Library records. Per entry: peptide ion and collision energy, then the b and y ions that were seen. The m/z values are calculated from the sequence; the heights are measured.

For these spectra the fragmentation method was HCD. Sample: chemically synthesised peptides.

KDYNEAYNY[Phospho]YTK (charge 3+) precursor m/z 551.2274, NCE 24
[147.113,0.09] = y1+
[244.129,0.02] = b2+
[248.160,0.05] = y2+
[261.121,0.02] = b4++
[325.643,0.27] = b5++
[361.161,0.14] = b6++
[384.652,0.13] = y5++
[407.193,0.02] = b3+
[411.224,0.13] = y3+
[466.184,0.64] = y6++
[501.702,0.09] = y7++
[521.235,0.18] = b4+
[621.229,0.10] = b9++
[650.278,0.83] = b5+
[654.253,0.38] = y4+
[721.315,0.85] = b6+
[768.296,1.00] = y5+
[884.378,0.15] = b7+
[931.360,0.98] = y6+
[1002.397,0.10] = y7+

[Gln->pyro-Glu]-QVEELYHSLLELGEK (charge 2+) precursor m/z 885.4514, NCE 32
[147.113,0.29] = y1+
[211.108,0.15] = b2+
[276.155,0.10] = y2+
[333.177,0.57] = y3+
[340.150,0.48] = b3+
[446.261,0.49] = y4+
[469.193,1.00] = b4+
[513.285,0.32] = y9++
[575.304,0.26] = y5+
[582.277,0.34] = b5+
[594.817,0.15] = y10++
[598.303,0.01] = b10++
[651.359,0.13] = y11++
[662.825,0.01] = b11++
[688.388,0.19] = y6+
[715.880,0.12] = y12++
[745.340,0.06] = b6+
[780.401,0.06] = y13++
[801.472,0.19] = y7+
[882.399,0.24] = b7+
[888.504,0.64] = y8+
[969.431,0.22] = b8+
[1025.563,0.71] = y9+
[1082.515,0.16] = b9+
[1188.626,0.40] = y10+
[1195.599,0.19] = b10+
[1301.710,0.09] = y11+
[1324.642,0.36] = b11+
[1430.753,0.03] = y12+
[1437.726,0.09] = b12+
[1494.747,0.08] = b13+
[1623.790,0.07] = b14+

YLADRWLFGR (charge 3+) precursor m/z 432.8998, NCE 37
[175.119,0.37] = y1+
[232.140,0.12] = y2+
[277.155,0.03] = b2+
[379.209,0.36] = y3+
[417.740,0.59] = y6++
[475.254,0.11] = y7++
[492.293,0.32] = y4+
[510.772,1.00] = y8++
[567.314,0.66] = y9++
[619.320,0.02] = b5+
[678.372,0.43] = y5+